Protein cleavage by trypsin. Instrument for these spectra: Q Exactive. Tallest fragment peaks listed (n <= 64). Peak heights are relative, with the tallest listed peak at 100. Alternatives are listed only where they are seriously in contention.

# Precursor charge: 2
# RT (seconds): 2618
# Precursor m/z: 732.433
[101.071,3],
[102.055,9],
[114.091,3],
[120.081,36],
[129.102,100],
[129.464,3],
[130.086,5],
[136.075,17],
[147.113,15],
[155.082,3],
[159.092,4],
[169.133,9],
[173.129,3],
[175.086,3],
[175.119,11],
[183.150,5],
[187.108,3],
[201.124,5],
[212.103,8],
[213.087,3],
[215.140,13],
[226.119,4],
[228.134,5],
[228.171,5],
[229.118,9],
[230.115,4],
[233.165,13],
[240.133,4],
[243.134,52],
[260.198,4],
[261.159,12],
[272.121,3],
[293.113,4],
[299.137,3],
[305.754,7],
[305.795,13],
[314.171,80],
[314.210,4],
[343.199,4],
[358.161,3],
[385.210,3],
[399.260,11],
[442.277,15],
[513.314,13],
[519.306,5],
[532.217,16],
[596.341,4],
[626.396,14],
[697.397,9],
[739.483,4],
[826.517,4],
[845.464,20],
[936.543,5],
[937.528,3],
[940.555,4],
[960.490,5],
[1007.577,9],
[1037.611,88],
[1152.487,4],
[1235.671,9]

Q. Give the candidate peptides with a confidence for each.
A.
- LEALPNSLLAPLGR - confident, 99%

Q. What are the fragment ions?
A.
ion	m/z
y10	1037.611
b3	314.171
b2	243.134
y4	442.277
y6	626.396
y5	513.314
a2	215.140
y1	175.119
imm(E)	102.055
internal-PN	212.103
internal-SL	201.124
y10++	519.306
y7	739.483
y9	940.555
internal-PNSLLA	596.341
y8	826.517
internal-PNS	299.137
internal-SL-CO	173.129